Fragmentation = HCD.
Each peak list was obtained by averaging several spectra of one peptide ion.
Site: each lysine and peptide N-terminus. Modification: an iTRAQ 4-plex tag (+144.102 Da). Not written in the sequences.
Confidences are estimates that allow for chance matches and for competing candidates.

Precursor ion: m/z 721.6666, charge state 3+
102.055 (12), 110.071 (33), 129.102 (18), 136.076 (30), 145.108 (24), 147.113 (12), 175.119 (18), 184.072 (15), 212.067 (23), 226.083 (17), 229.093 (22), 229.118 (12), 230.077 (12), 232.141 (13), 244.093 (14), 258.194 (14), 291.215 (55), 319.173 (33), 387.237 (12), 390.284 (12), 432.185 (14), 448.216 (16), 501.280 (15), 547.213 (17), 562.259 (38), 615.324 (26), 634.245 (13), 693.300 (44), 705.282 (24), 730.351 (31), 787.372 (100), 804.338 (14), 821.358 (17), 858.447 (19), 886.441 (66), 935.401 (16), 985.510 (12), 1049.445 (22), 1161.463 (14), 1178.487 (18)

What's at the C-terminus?
Arginine, written R.

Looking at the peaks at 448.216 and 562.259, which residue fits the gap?
Gap 114.043: asparagine (N), residue mass 114.043.

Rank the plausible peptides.
IENNDGVVENNQMNESGR
Reliability: 99%

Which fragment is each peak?
175.119 -> y1 +R, 232.141 -> y2 +G, 319.173 -> y3 +S, 448.216 -> y4 +E, 562.259 -> y5 +N, 693.300 -> y6 +M, 821.358 -> y7 +Q, 935.401 -> y8 +N, 1049.445 -> y9 +N, 1178.487 -> y10 +E, 258.194 -> b1 +I, 387.237 -> b2 +E, 501.280 -> b3 +N, 615.324 -> b4 +N, 730.351 -> b5 +D, 787.372 -> b6 +G, 886.441 -> b7 +V, 985.510 -> b8 +V, 804.338 -> y7-NH3, 1161.463 -> y10-NH3, 858.447 -> a7, 226.083 -> int(EN-H2O), 229.093 -> int(NN), 229.118 -> int(VE), 230.077 -> int(ND), 244.093 -> int(EN), 102.055 -> imm(E), 145.108 -> whole tag

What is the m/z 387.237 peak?
Identity of m/z 387.237: b2 - the first 2 residues (IE), charge 1+.

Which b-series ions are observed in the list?
b1, b2, b3, b4, b5, b6, b7 and b8.

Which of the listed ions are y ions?
y1, y2, y3, y4, y5, y6, y7, y8, y9 and y10.